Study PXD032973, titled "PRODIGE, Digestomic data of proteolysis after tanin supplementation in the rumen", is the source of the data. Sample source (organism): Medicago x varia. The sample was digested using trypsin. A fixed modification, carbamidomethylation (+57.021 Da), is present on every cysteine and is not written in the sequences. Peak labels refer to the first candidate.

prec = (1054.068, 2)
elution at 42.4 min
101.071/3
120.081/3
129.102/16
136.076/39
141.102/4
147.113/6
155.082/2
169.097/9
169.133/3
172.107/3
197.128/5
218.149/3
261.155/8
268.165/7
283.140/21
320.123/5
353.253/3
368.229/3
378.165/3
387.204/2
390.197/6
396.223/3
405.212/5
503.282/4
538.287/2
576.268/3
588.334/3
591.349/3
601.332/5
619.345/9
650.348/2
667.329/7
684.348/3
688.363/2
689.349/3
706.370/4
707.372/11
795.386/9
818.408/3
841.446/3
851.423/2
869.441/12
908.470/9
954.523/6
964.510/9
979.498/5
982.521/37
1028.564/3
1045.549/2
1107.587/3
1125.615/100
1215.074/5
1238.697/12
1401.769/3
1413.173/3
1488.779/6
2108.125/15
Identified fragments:
147.113 → y1
218.149 → y2
588.334 → y5
1028.564 → y9
1125.615 → y10
1238.697 → y11
1401.769 → y12
1488.779 → y13
405.212 → b3
619.345 → b5
706.370 → b6
869.441 → b7
982.521 → b8
129.102 → y1-H2O
1107.587 → y10-H2O
387.204 → b3-H2O
601.332 → b5-H2O
688.363 → b6-H2O
689.349 → b6-NH3
851.423 → b7-H2O
964.510 → b8-H2O
591.349 → a5
841.446 → a7
954.523 → a8
1045.549 → parent-NH3^2+
378.165 → internal-FET
538.287 → internal-PPLTE
667.329 → internal-PPLTEE
101.071 → Imm-Q
120.081 → Imm-F
136.076 → Imm-Y
Putative peptide: KFETLSYLPPLTEEQLAK (confidence 0.99)
Cleavages seen: 9 of 17
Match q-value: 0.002
Precursor neutral mass: 2106.121 Da
Residues whose order the peaks leave open: K1-E3, T4-L5, P10-E13, E14-L16